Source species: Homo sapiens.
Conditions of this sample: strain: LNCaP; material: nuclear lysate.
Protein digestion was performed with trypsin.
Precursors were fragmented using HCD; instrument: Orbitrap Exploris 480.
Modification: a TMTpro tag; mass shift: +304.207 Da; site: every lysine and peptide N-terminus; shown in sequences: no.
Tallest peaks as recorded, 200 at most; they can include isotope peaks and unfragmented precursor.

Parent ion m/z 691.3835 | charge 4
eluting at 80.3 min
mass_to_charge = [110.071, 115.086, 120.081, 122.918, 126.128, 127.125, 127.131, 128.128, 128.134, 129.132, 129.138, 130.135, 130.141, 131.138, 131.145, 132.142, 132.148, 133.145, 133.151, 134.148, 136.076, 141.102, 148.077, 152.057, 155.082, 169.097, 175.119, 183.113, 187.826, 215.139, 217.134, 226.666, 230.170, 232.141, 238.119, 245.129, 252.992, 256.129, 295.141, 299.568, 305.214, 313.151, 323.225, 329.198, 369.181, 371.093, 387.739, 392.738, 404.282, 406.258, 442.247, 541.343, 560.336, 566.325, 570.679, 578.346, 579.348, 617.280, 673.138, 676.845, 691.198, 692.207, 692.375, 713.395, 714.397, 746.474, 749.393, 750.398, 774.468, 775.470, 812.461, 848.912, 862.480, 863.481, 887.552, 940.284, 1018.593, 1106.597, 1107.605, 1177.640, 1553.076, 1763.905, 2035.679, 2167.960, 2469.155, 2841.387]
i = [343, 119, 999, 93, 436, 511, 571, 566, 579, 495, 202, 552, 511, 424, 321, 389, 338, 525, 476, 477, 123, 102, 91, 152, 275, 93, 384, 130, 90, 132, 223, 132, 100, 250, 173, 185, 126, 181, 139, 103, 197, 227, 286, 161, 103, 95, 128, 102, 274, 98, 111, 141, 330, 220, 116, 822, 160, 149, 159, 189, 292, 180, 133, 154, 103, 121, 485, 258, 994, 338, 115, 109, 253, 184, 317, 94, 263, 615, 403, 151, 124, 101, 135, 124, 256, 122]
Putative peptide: ATTPVIMVGPGTGVAPFIGFIQER (0.90)
Mods: only the fixed ones
Formula: C121[13C]7H205N29[15N]2O34S
Precursor mass error: -4.1 ppm
Explained intensity: 71%
Backbone bonds with an ion: 9 of 23
Protein match: NADPH--cytochrome P450 reductase (POR, P16435)
Peak annotations: 120.08 = immonium F, 126.13 = reporter ion, 127.13 = reporter ion, 127.13 = reporter ion, 128.13 = reporter ion, 128.13 = reporter ion, 129.13 = reporter ion, 129.14 = reporter ion, 130.14 = reporter ion, 130.14 = reporter ion, 131.14 = reporter ion, 131.15 = reporter ion, 132.14 = reporter ion, 132.15 = reporter ion, 133.15 = reporter ion, 133.15 = reporter ion, 134.15 = reporter ion, 141.10 = internal AP-CO, 155.08 = internal GP, 169.10 = internal AP, 175.12 = y1+, 217.13 = internal PF-CO, 238.12 = internal PGT-H2O, 245.13 = internal PF, 256.13 = internal PGT, 305.21 = intact tag, 313.15 = internal GPGT, 560.34 = b3-H2O+, 578.35 = b3+, 579.35 = b3+ isotope, 746.47 = a5+, 749.39 = y6+, 750.40 = y6+ isotope, 774.47 = b5+, 775.47 = b5+ isotope, 862.48 = y7+, 863.48 = y7+ isotope, 887.55 = b6+, 1018.59 = b7+, 1106.60 = y9+, 1107.61 = y9+ isotope, 1177.64 = y10+